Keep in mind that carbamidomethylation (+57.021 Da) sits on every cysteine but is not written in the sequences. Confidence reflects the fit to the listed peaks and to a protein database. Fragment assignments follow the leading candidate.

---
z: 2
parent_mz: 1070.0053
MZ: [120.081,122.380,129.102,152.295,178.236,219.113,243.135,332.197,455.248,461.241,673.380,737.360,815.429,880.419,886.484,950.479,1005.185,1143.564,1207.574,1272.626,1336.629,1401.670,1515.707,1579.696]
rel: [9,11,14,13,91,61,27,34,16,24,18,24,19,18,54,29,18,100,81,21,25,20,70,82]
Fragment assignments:
mz,ion
737.360,y7
950.479,y10
1207.574,y13
1336.629,y14
1579.696,y16
219.113,b2
332.197,b3
461.241,b4
1272.626,y14-64
1401.670,y15-64
1515.707,y16-64
243.135,int(IE)
120.081,imm F
Proposed peptide: AFIEVNEEGAEAAAATAM[Oxidation]ATR, strong, 90%
Intensity explained: 58%
Cleavages seen: 8 of 20
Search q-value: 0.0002
Protein match: Antichymotrypsin-2-like isoform X3 (LOC113492637, A0A7E5VCJ4)
Taxon: Trichoplusia ni
Neutral mass: 2137.996 Da
Order not shown by the fragments: A1-F2, N6-E7, G9-E11, A15-R21

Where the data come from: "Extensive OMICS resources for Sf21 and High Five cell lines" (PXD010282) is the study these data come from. Species listed for the study: Spodoptera frugiperda and Trichoplusia ni. Proteogenomic resource study building genome assemblies and gene predictions for the insect cell lines Sf21 (Spodoptera frugiperda) and High Five (Trichoplusia ni). Deep proteomes of each cell line were acquired to validate predicted genes; there is no experimental treatment. Sample details: strain: High Five; material: cells; extract: tryptic peptides, high pH reversed-phase prefractionated; method: MaxQuant Andromeda peak list, HCD FTMS. Digestion protease: trypsin. Where isotope peaks gave a fragment's charge, it was converted to its singly charged m/z.